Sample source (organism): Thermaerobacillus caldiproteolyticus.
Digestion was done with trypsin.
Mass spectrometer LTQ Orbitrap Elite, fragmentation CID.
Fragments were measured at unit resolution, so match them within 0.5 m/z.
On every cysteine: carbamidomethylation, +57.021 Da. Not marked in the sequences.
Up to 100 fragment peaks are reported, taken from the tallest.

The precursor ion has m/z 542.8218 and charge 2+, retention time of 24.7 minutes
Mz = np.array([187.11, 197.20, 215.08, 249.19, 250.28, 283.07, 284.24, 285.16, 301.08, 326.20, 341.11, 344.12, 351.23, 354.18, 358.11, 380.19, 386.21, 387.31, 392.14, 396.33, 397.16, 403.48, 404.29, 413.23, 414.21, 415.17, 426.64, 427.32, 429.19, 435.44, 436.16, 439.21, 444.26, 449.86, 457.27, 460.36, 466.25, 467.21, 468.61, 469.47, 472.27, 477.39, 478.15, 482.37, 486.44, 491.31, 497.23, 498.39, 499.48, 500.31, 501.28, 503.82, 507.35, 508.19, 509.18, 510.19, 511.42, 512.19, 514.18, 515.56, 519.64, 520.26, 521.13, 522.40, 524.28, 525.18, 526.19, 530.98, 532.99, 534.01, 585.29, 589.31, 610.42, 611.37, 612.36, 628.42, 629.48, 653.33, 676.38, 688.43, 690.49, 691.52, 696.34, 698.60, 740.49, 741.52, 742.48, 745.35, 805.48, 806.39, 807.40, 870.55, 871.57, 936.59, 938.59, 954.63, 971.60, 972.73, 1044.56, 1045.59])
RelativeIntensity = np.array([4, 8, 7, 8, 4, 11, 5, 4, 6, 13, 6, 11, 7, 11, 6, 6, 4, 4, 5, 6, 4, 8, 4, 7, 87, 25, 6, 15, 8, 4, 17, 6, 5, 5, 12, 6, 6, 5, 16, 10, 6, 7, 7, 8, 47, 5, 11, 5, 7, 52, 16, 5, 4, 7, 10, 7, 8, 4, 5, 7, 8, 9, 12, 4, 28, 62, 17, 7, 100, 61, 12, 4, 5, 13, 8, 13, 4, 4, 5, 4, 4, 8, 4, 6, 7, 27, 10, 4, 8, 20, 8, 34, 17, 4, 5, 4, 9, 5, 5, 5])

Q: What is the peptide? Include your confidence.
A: ITELQPAGKK, firm

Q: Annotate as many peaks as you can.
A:
  187.11 a2
  197.20 b2-H2O
  215.08 b2
  326.20 b3-H2O
  344.12 b3
  439.21 b4-H2O
  457.27 b4
  482.37 y5-H2O
  486.44 y9++
  500.31 y5
  501.28 y5 isotope
  585.29 b5
  610.42 y6-H2O
  611.37 y6-NH3
  628.42 y6
  629.48 y6 isotope
  741.52 y7
  742.48 y7 isotope
  870.55 y8
  871.57 y8 isotope
  938.59 b9
  971.60 y9
  972.73 y9 isotope

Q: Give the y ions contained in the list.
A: y5, y6, y7, y8 and y9.